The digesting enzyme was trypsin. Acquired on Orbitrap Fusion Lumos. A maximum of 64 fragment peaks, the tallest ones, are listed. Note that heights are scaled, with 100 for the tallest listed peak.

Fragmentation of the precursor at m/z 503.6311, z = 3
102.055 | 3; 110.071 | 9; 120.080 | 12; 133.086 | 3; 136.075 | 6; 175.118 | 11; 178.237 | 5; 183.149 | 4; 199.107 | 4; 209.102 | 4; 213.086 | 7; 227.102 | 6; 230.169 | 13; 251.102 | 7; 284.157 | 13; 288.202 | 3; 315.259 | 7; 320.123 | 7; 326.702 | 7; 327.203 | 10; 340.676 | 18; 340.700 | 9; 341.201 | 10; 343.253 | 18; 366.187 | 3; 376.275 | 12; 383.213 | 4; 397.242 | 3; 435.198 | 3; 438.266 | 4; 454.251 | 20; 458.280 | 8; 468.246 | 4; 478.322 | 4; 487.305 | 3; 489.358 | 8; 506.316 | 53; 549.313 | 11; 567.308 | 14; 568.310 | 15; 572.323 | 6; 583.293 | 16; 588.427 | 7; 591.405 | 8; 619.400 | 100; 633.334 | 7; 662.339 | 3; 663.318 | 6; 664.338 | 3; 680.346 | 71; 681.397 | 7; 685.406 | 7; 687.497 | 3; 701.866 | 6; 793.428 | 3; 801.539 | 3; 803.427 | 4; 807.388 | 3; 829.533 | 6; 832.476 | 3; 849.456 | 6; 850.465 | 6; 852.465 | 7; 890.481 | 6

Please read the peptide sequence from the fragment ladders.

The neutral mass of the precursor (m/z 503.6311, 3+) is 1507.871 Da.

The y series goes from the C-terminus, and its starting value is water plus a proton (19.018):
y1 175.118: +156.100 = R
y3 383.213: +208.095 = maybe A + H; order not shown
y4 454.251: +71.038 = A
y5 583.293: +129.042 = E
y6 680.346: +97.053 = P
y7 793.428: +113.082 = L/I
y8 890.481: +97.053 = P
MH+ minus the last y ion: 618.40 = a gap, left open

For the b series, read from the N-terminus and start from a proton (1.007):
b1 343.253: +342.246 = L/I with the terminal +229.16
b2 506.316: +163.063 = Y
b3 619.400: +113.084 = L/I
b5 829.533: +210.133 = maybe L/I + P; order not shown

What the steps support is [TMT6plex]-LYLPLPEA<gap 208.095>R; they leave the rest open. L is written for L/I.

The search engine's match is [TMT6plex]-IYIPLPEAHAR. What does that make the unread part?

- HA: calculated 208.096, observed 208.095
Whole peptide: calculated 1507.871 Da, measured 1507.871.

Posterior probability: 99%
What each peak is: 175.118 y1 +R, 383.213 y3 +HA, 454.251 y4 +A, 583.293 y5 +E, 680.346 y6 +P, 340.676 y6^2, 793.428 y7 +L, 890.481 y8 +P, 343.253 b1 +[TMT6plex]-I, 506.316 b2 +Y, 619.400 b3 +I, 829.533 b5 +PL, 366.187 y3-NH3, 662.339 y6-H2O, 663.318 y6-NH3, 315.259 a1, 478.322 a2, 591.405 a3, 801.539 a5, 199.107 int(PE-CO), 209.102 int(AH), 227.102 int(PE), 435.198 int(PEAH), 102.055 immonium E, 110.071 immonium H, 136.075 immonium Y, 230.169 cleaved tag